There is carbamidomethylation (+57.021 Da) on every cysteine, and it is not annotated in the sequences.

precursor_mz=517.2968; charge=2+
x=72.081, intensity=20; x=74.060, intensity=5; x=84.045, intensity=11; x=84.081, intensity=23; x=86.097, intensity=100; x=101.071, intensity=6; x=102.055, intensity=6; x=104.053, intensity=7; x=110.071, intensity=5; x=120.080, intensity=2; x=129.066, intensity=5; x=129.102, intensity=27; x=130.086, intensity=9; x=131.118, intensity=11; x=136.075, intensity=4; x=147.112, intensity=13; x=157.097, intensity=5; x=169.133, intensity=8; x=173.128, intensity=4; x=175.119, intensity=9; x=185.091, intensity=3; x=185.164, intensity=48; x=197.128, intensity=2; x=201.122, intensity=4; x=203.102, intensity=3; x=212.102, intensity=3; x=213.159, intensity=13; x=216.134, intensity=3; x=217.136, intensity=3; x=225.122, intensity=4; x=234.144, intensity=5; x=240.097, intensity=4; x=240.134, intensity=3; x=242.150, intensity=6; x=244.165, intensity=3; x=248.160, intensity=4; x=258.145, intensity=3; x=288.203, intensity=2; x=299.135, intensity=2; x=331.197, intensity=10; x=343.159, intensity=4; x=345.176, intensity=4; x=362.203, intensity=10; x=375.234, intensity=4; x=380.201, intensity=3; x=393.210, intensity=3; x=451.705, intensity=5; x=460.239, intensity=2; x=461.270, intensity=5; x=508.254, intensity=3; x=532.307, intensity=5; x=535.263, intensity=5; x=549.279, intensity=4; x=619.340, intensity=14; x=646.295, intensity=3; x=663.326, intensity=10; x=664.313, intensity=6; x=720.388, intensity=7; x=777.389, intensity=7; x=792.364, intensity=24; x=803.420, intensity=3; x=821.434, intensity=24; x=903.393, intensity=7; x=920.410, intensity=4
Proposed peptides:
#1 LVTTSAVNTK (prob. 99%)
Theoretical neutral mass: 1032.5815 Da; Precursor error: -2.4 ppm; Explained intensity: 61%; Cleavages seen: 8 of 9; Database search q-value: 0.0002; Measured neutral mass: 1032.579 Da
Marked peaks: y1+ at 147.112; y2+ at 248.160; y3+ at 362.203; y4+ at 461.270; y5+ at 532.307; y6+ at 619.340; y7+ at 720.388; y8+ at 821.434; b2+ at 213.159; y1-H2O+ at 129.102; y1-NH3+ at 130.086; y3-NH3+ at 345.176; y5-NH3++ at 258.145; y8-H2O+ at 803.420; a2+ at 185.164; int(VT-CO) at 173.128; int(TT-H2O) at 185.091; int(VT) at 201.122; int(TT) at 203.102; immonium V at 72.081; immonium T at 74.060; immonium K-NH3 at 84.081; immonium L/I at 86.097

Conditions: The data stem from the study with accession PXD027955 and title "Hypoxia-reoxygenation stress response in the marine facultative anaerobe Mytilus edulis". Species: Mytilus edulis. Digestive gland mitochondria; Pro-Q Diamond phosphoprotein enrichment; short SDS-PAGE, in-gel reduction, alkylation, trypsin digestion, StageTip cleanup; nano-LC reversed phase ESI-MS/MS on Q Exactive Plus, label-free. The sample: material: digestive gland mitochondria; extract: phosphoprotein enrichment; treatment: hypoxia-reoxygenation (10 min anoxia, 15 min reoxygenation). Proteolysis: trypsin.